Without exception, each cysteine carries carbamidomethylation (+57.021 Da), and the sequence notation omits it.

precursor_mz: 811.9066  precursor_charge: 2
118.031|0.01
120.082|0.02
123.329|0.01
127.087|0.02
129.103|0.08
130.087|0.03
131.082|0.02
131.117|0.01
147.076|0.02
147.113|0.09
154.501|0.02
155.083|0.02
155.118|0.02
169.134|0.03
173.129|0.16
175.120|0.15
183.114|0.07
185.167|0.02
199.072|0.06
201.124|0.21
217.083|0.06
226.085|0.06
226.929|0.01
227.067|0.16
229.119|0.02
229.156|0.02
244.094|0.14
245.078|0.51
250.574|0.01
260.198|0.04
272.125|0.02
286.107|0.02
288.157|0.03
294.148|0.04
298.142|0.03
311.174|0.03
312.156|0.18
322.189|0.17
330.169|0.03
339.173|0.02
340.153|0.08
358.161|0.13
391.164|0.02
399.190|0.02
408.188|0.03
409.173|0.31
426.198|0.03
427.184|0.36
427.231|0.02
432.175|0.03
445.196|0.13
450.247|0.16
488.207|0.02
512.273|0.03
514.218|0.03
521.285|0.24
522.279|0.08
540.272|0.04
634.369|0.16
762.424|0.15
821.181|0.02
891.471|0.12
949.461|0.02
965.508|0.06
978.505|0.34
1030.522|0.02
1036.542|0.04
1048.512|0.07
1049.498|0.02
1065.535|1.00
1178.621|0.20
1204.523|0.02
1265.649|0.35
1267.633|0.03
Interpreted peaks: 120.082: Imm-F, 173.129: internal-IS-CO, 175.120: y1, 183.114: internal-IS-H2O, 201.124: internal-IS, 217.083: a2, 227.067: b2-H2O, 229.119: internal-N(deam)I, 245.078: b2, 288.157: internal-SIS, 322.189: y2, 330.169: a3, 340.153: b3-H2O, 358.161: b3, 427.184: b4-H2O, 432.175: internal-SSEQ, 445.196: b4, 450.247: y3, 521.285: y4, 540.272: b5-H2O, 634.369: y5, 762.424: y6, 891.471: y7, 978.505: y8, 1048.512: y9-NH3, 1065.535: y9, 1178.621: y10, 1265.649: y11
Peptide candidates:
- EN(deam)ISISSEQLAQFR (95%)
Modified residues: deamidation on N2
Molecular formula: C69H111N19O26
Calculated monoisotopic mass: 1621.7948 Da
Error: +2.4 ppm
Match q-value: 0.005
Residues whose order the peaks leave open: E1-N2

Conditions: Peptides were produced with trypsin as the protease. Run on Q Exactive HF.